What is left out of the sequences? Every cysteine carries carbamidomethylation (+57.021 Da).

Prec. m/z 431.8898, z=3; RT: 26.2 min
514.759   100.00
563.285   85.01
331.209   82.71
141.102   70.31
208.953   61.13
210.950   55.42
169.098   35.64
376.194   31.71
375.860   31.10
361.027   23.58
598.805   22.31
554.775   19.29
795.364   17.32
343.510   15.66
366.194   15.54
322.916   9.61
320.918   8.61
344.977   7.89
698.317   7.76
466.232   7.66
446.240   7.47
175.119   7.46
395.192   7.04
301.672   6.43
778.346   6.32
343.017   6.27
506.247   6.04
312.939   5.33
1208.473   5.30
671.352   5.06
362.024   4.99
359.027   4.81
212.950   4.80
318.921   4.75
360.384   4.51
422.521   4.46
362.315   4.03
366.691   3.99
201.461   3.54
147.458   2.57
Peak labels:
m/z 175.119: y1 +R
m/z 331.209: y3 +VG
m/z 446.240: y4 +D
m/z 301.672: y5^2+ +R
m/z 366.194: y6^2+ +E
m/z 466.232: y8^2+ +AE
m/z 514.759: y9^2+ +P
m/z 343.510: y9^3+
m/z 375.860: y10^3+ +P
m/z 598.805: y11^2+ +A
m/z 169.098: b2 +PA
m/z 563.285: b6
m/z 506.247: y9-NH3^2+
m/z 554.775: y10-NH3^2+
m/z 141.102: a2
m/z 395.192: int(PPAE)
m/z 376.194: y10^3+ 13C
Best hit: PAPPAEERDVGR (confidence 99%)
Modifications: none; Precursor mass error: +0.2 ppm; Share of listed intensity explained: 68%; Bonds covered: 9 of 11; Organism: Homo sapiens; Residues whose order the peaks leave open: A5-E6, V10-G11

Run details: The sample originates from Homo sapiens. Which fragmentation method? HCD.